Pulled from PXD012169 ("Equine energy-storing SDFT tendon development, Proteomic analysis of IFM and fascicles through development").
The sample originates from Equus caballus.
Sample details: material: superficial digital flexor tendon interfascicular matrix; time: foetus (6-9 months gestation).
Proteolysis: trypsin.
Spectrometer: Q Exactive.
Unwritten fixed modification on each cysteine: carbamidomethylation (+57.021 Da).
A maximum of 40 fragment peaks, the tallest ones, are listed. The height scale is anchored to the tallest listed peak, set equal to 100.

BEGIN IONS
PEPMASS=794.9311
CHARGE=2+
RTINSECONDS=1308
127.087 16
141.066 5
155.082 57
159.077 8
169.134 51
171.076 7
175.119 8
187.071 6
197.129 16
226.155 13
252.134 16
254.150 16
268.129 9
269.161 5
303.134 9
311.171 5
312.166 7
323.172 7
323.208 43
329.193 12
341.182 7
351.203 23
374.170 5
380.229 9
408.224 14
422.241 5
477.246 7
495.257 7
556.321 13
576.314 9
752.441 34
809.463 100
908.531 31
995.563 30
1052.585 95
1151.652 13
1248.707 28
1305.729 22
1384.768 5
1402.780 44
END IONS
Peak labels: 127.087 int(PG-28); 155.082 int(PG); 159.077 a2; 169.134 int(PV-28); 175.119 y1; 187.071 b2; 197.129 int(PV); 252.134 int(PGP); 254.150 int(GPV); 311.171 int(GPVG); 312.166 y3-17; 329.193 y3; 341.182 int(PVGS); 351.203 int(PGPV); 408.224 int(PGPVG); 495.257 int(PGPVGS); 556.321 y6; 752.441 y8; 809.463 y9; 908.531 y10; 995.563 y11; 1052.585 y12; 1151.652 y13; 1248.707 y14; 1305.729 y15; 1384.768 y16-18; 1402.780 y16
Plausible peptides:
1) GEPGPVGSVGPVGAVGPR	0.99
Modifications: none; Monoisotopic mass: 1587.8369 Da; Mass error: +6.8 ppm; Share of listed intensity explained: 84%; Cleavages seen: 12 of 17; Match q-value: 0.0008; Protein match: Collagen type I alpha 2 chain (COL1A2, F6RTI8); Residues: 977-994; Protein's organism: Equus caballus; Measured neutral mass: 1587.848 Da